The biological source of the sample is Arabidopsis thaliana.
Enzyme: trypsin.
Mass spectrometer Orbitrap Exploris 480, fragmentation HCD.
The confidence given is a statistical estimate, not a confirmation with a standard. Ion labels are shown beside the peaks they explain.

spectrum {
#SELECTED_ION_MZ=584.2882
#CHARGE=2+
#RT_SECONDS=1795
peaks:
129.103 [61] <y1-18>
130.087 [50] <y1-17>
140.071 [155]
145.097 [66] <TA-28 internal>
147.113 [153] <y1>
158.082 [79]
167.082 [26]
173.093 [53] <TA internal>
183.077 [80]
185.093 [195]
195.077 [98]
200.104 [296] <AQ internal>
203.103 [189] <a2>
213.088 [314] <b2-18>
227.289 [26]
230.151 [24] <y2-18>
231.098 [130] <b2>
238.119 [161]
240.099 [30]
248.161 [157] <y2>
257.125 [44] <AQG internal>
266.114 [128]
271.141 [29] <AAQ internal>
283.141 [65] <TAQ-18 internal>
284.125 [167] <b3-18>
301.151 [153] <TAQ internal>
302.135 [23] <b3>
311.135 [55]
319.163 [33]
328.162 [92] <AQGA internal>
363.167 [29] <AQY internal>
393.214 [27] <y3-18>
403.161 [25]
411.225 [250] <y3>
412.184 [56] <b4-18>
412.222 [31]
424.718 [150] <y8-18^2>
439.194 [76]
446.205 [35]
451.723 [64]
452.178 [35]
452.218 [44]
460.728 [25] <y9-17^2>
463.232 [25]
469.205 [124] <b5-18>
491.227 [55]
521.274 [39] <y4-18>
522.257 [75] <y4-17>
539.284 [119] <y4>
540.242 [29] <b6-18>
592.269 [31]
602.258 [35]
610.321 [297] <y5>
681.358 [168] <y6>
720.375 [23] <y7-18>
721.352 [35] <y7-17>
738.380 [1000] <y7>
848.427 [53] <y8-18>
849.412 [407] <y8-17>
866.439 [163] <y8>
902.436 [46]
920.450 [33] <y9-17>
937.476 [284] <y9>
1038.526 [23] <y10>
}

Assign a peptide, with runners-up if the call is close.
{"ETAQGAAQYTK": "99%"}